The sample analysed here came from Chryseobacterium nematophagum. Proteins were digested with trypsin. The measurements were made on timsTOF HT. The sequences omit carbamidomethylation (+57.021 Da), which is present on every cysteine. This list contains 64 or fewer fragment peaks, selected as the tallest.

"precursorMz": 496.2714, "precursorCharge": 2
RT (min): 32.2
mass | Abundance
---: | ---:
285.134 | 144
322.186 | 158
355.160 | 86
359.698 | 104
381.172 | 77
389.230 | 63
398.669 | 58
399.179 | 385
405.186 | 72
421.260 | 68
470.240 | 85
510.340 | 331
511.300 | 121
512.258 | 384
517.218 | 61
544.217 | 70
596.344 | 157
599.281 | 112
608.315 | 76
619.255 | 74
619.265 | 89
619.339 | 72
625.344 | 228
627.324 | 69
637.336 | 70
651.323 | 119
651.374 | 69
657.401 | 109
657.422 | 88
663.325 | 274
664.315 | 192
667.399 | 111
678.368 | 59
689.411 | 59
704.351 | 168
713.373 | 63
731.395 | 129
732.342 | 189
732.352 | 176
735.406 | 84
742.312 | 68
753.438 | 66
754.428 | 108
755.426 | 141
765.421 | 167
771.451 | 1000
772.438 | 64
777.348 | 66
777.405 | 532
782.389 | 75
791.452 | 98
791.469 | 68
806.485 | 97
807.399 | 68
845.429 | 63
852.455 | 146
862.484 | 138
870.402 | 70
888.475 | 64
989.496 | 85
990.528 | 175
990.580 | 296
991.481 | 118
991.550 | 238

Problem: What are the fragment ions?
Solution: y4+ (510.340), y5+ (657.401), y6+ (771.451), b5+ (619.265), b6+ (732.342), b7+ (845.429), y6-NH3+ (754.428), a6+ (704.351), NFH internal (399.179), FHLI internal (511.300), NFHL internal (512.258)

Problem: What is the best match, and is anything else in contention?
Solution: GYNFHLIK
P(correct): 99%

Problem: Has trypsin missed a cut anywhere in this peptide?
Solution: Missed sites: 0.